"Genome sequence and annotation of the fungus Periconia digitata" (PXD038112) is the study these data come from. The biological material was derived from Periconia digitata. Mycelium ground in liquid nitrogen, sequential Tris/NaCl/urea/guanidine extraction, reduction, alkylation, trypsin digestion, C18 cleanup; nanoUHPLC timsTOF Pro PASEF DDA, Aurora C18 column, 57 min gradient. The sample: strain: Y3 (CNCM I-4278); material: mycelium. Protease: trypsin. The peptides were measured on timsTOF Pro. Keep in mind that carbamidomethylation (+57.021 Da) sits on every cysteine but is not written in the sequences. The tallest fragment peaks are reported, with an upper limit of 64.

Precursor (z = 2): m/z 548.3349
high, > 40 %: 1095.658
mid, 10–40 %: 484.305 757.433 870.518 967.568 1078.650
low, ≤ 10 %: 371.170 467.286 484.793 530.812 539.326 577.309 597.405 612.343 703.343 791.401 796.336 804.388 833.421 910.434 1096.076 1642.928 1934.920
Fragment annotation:
597.41	y5
757.43	y6
870.52	y7
967.57	y8
612.34	b5
539.33	parent-H2O++
1095.66	parent
371.17	internal PLC
Possible sequences:
  KPLCLPLVR - 0.99
Mods: only the fixed ones | Cleavages seen: 5 of 8 | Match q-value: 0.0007 | Neutral mass: 1094.655 Da | Stretches of unproven order: P6-R9